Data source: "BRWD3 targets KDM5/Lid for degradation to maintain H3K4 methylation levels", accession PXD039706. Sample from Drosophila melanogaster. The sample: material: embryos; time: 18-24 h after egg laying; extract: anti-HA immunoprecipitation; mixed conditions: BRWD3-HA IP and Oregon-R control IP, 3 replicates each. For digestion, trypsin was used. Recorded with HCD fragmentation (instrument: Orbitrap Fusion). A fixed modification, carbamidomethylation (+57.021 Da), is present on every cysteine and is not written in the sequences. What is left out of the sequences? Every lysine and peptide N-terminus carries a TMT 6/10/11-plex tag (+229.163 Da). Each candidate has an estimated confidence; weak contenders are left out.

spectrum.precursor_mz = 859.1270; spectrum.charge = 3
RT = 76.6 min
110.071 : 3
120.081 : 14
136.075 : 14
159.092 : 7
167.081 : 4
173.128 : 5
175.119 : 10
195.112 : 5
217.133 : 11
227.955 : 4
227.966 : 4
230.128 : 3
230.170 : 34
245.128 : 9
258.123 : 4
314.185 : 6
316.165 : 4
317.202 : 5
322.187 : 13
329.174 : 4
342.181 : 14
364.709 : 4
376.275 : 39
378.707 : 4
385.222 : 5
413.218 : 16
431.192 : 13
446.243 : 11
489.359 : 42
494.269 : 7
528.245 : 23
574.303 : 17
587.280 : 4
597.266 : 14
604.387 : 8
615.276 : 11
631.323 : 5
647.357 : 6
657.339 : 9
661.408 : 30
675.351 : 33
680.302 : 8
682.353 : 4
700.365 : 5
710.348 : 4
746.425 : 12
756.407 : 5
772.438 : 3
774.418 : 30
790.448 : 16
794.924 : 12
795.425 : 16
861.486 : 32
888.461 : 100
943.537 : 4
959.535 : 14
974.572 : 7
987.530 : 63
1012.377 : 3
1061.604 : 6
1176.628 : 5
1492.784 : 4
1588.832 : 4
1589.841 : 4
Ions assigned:
| m/z | ion |
|---|---|
| 888.46 | b6 |
| 987.53 | b7 |
| 489.36 | y2 |
| 376.28 | y1 |
| 230.17 | whole tag |
| 675.35 | b4 |
| 861.49 | y6 |
| 774.42 | b5 |
| 661.41 | y4 |
| 528.25 | internal PPFAD |
| 574.30 | b3 |
| 795.43 | y13(2+) M+1 |
| 413.22 | internal PPFA |
| 790.45 | y5 |
| 959.54 | a7 |
| 342.18 | internal PPF |
| 120.08 | imm(F) |
| 431.19 | internal PFAD |
| 746.43 | a5 |
| 794.92 | y13(2+) |
| 217.13 | internal PF-CO |
| 615.28 | internal PPFADS |
| 446.24 | b2 |
| 245.13 | internal PF |
| 657.34 | b4-H2O |
| 604.39 | y3 |
| 974.57 | y7 |
| 647.36 | a4 |
| 1061.60 | y8 |
| 756.41 | b5-H2O |
| 1176.63 | y9 |
| 317.20 | b1 |
| 195.11 | internal PP |
| 1589.84 | y13 M+1 |
| 316.17 | internal PFA |
| 1588.83 | y13 |
| 772.44 | y5-H2O |
Call: SEQTVNVPPFADSIAEGDIK
Probability: 0.99
Intensity explained: 81% | Protein: Dihydrolipoyllysine-residue succinyltransferase component of 2-oxoglutarate dehydrogenase complex, mitochondrial (Dlst, Q9VGQ1) | Location: 75-94 | Neutral mass: 2574.359 Da | Cleavage: one end was not made by the enzyme